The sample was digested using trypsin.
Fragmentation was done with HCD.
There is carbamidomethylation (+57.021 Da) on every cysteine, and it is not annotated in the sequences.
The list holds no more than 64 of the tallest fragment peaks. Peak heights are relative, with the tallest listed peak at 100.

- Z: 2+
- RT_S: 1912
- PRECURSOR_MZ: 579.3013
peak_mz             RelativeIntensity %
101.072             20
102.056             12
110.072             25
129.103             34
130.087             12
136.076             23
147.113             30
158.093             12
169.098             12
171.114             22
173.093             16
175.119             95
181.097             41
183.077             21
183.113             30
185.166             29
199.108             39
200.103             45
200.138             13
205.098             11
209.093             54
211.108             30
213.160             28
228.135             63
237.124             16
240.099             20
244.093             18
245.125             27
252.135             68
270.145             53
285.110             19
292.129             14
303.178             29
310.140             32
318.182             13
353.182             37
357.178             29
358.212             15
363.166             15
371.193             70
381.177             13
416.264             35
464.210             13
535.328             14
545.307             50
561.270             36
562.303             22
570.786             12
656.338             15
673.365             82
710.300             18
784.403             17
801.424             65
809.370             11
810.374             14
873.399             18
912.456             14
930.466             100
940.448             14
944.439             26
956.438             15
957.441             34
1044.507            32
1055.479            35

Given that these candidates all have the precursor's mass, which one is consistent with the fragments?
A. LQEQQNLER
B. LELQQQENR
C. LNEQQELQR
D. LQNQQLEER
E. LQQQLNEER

LNEQQELQR, candidate C. Match counts for b and y ions: 3 for A, 2 for B, 10 for C, 2 for D and 2 for E.

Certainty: near certain
Peak labels:
mz,ion
101.072,immonium Q
102.056,immonium E
158.093,y1-NH3
175.119,y1
200.138,a2
211.108,b2-NH3
228.135,b2
303.178,y2
353.182,QEL-H2O internal
357.178,b3
371.193,QEL internal
416.264,y3
545.307,y4
570.786,p-NH3^2+
656.338,y5-NH3
673.365,y5
784.403,y6-NH3
801.424,y6
912.456,y7-H2O
930.466,y7
1044.507,y8